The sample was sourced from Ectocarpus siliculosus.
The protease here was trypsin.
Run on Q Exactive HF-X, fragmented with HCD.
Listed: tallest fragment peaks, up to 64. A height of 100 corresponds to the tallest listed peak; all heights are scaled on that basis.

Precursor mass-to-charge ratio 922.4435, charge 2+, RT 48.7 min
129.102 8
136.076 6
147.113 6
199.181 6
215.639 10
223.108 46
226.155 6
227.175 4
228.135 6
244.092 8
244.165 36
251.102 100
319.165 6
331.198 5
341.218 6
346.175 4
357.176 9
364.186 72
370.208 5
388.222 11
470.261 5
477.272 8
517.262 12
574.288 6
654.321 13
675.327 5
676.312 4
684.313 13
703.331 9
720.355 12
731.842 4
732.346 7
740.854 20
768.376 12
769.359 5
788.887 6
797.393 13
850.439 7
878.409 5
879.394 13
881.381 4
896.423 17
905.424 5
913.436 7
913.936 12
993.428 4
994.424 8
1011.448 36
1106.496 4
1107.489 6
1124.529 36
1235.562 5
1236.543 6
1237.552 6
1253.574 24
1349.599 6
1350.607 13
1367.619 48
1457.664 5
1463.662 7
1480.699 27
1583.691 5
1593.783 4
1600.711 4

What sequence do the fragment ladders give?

The precursor is at m/z 922.4435, its charge is 2+, and its neutral mass is 1842.872 Da.

y ladder as read from the C-terminus, with water plus a proton (19.018) as the base:
y1 147.113: +128.095 = K
y2 244.165: +97.052 = P
y3 331.198: +87.033 = S
y4 388.222: +57.024 = G
y5 517.262: +129.040 = E
y6 654.321: +137.059 = H
y8 896.423: +242.102 = tentatively N + Q, order unknown
y9 1011.448: +115.025 = D
y10 1124.529: +113.081 = L/I
y11 1253.574: +129.045 = E
y12 1367.619: +114.045 = N
y13 1480.699: +113.080 = L/I
y14 1593.783: +113.084 = L/I
Last y ion to whole peptide (MH+): 250.10 = tentatively S + Y, order unknown

b series, N-terminal end first, starting from the mass of a proton (1.007):
b2 251.102: +250.095 = tentatively S + Y, order unknown
b3 364.186: +113.084 = L/I
b4 477.272: +113.086 = L/I
b6 720.355: +243.083 = tentatively D + Q, or E + N, or G + W, order unknown
b? 1600.711: +880.356 = a gap, left open
Last b ion to MH+ minus water: 225.16 = tentatively K + P, order unknown

Together the steps give [gap 250.095]LLNELD[gap 242.102]HEGSPK, with each open stretch written as its mass. Any L could be I.

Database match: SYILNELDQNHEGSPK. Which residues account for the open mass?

250.095: SY, 250.095 by calculation
242.102: QN, 242.102 by calculation
Whole peptide: calculated 1842.875 Da, measured 1842.872.

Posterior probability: 0.99
Peak identities: 251.102 = b2; 364.186 = b3; 1367.619 = y12; 223.108 = a2; 1124.529 = y10; 244.165 = y2; 1011.448 = y9; 1480.699 = y13; 1253.574 = y11; 740.854 = y13 2+; 896.423 = y8; 654.321 = y6; 797.393 = y14 2+; 879.394 = y8-NH3; 684.313 = y12 2+; 913.936 = precursor-NH3 2+; 517.262 = y5; 720.355 = b6; 388.222 = y4; 357.176 = internal-LNE; 703.331 = b6-NH3; 129.102 = y1-H2O; 994.424 = y9-NH3; 477.272 = b4; 244.092 = internal-NE; 1463.662 = y13-NH3; 913.436 = precursor-H2O 2+; 732.346 = y13-NH3 2+; 574.288 = b5-NH3; 788.887 = y14-NH3 2+; 228.135 = internal-LN; 226.155 = y2-H2O; 136.076 = immonium Y; 1236.543 = y11-NH3; 1237.552 = y11-NH3 M+1; 1349.599 = y12-H2O; 147.113 = y1; 199.181 = internal-IL-CO; 341.218 = internal-ILN; 331.198 = y3; 1235.562 = y11-H2O; 370.208 = y4-H2O; 878.409 = y8-H2O; 470.261 = internal-ILNE; 1583.691 = b14-NH3; 1600.711 = b14; 227.175 = internal-IL; 731.842 = y13-H2O 2+; 1593.783 = y14; 346.175 = b3-H2O